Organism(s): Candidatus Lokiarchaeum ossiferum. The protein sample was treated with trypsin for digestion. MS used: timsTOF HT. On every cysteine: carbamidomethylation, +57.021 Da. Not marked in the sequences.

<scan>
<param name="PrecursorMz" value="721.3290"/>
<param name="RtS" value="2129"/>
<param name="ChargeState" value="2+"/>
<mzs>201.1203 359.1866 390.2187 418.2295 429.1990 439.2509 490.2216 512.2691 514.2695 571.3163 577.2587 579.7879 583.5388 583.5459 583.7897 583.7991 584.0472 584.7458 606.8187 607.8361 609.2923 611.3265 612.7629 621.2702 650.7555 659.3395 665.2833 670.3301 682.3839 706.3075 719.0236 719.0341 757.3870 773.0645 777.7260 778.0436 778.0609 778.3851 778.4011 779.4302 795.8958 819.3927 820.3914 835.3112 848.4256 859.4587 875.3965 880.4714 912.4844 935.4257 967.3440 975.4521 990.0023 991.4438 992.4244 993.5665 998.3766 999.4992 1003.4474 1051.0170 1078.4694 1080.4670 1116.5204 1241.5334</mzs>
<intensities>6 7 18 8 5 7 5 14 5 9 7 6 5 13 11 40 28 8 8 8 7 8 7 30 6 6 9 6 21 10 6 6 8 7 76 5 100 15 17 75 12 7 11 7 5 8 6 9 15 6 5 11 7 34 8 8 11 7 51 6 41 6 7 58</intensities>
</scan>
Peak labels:
- 359.1866: y3
- 577.2587: y5
- 706.3075: y6
- 819.3927: y7
- 991.4438: y9
- 1078.4694: y10
- 1241.5334: y11
- 621.2702: y11^2+
- 201.1203: b2
- 612.7629: y11-17^2+
- 490.2216: b5-18
Best match: TVYSGDLESMDPK
Posterior probability: 99%
Not ruled out: none found
Modifications: none
Molecular formula: C61H96N14O24S
Matched intensity: 21%
Bond coverage: 7 of 12
Source protein: DNA-directed RNA polymerase subunit Rpo3 (rpo3, A0ABY6HYW1)
Residues: 141-153